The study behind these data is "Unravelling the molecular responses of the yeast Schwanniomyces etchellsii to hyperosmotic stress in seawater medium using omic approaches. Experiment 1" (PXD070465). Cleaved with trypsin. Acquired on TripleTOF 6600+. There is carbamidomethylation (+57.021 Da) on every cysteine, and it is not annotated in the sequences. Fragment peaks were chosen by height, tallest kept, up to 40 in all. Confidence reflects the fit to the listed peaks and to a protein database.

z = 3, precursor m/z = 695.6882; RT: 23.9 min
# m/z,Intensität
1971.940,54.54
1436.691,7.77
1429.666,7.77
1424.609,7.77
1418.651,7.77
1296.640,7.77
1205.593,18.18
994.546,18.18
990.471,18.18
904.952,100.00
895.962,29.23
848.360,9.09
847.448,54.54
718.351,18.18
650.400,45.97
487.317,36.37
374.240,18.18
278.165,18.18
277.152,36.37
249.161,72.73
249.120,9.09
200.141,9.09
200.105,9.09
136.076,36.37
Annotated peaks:
- 374.240: y3 +NIK
- 487.317: y4 +I
- 650.400: y5 +Y
- 847.448: y14^2
- 904.952: y15^2 +D
- 1971.940: y16 +Y
- 277.152: b2 +LY
- 990.471: b8
- 1205.593: b10 +TN
- 718.351: b12^2 +TE
- 895.962: y15-18^2
- 1418.651: b12-17
- 249.161: a2
- 136.076: imm. Y
Best hit: LYDLDRVDTNTEYINIK (99%)
Mods: none | Elemental formula: C92H145N23O32 | Monoisotopic mass: 2084.0426 Da | Bonds covered: 8 of 16 | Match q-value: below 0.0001 | Order taken from the database: L4-D8, T9-N10, T11-E12, N15-K17